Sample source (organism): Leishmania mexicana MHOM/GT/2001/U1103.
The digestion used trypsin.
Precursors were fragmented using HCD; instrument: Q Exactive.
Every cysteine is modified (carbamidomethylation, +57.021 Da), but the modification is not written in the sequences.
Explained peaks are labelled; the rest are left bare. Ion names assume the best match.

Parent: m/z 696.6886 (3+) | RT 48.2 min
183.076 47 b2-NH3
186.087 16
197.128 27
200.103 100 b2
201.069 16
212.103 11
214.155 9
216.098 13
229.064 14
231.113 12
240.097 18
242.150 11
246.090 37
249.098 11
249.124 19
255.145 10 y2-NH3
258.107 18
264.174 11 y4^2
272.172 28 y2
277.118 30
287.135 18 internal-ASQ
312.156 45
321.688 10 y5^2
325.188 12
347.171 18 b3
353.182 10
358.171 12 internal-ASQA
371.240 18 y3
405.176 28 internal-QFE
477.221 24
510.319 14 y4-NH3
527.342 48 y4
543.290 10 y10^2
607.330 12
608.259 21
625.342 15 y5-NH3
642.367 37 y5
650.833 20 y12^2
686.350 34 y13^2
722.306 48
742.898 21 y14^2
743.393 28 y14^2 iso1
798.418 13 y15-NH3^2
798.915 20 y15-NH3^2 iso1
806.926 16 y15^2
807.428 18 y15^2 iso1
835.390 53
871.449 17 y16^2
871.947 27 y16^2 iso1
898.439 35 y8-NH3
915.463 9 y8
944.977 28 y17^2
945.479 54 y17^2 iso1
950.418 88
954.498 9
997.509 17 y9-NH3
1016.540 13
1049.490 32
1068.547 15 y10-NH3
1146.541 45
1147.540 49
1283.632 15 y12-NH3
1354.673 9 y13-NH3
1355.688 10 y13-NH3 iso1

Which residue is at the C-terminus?
Arginine, written R.

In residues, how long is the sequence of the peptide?
It contains 19 residues.

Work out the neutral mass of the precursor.
That works out to 2087.044 Da: (m/z − 1.00728) × 3.

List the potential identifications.
AQFEQLASQAVSADDRVPR, 99%
Probably co-isolated: MNPVDINMGNMR, 2+, precursor 696.31. Ions: b2 246.09, y4 477.22, y6 722.31, y7 835.39, y8 950.42, y9 1049.49, y10 1146.54